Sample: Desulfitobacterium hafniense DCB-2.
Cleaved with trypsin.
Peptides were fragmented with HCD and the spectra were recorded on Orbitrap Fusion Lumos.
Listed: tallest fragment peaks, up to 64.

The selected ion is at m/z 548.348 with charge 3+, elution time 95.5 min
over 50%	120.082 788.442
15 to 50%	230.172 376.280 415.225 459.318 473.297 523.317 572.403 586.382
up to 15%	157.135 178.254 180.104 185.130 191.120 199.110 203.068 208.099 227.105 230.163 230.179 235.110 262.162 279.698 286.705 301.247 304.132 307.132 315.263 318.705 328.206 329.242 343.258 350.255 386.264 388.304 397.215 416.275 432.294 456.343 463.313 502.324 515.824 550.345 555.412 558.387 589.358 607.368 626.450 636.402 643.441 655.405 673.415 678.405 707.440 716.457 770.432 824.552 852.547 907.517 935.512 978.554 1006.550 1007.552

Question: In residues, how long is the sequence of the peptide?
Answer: A total of 12 residues.

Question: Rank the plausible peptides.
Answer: [TMT6plex]-ILVAPEIAGSSK[TMT6plex]
Confidence: confident
Not ruled out: none close

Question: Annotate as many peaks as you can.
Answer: 376.280 -> y1, 463.313 -> y2, 550.345 -> y3, 607.368 -> y4, 678.405 -> y5, 343.258 -> b1, 456.343 -> b2, 555.412 -> b3, 626.450 -> b4, 852.547 -> b6, 589.358 -> y4-H2O, 315.263 -> a1, 824.552 -> a6, 230.172 -> whole tag
Probably co-isolated: [TMT6plex]-VSGISDFALM[Oxidation]K[TMT6plex] (3+, m/z 547.99): 416.275 -> b2, 473.297 -> b3, 523.317 -> y2, 586.382 -> b4, 636.402 -> y3, 673.415 -> b5, 707.440 -> y4, 788.442 -> b6, 935.512 -> b7, 1006.550 -> b8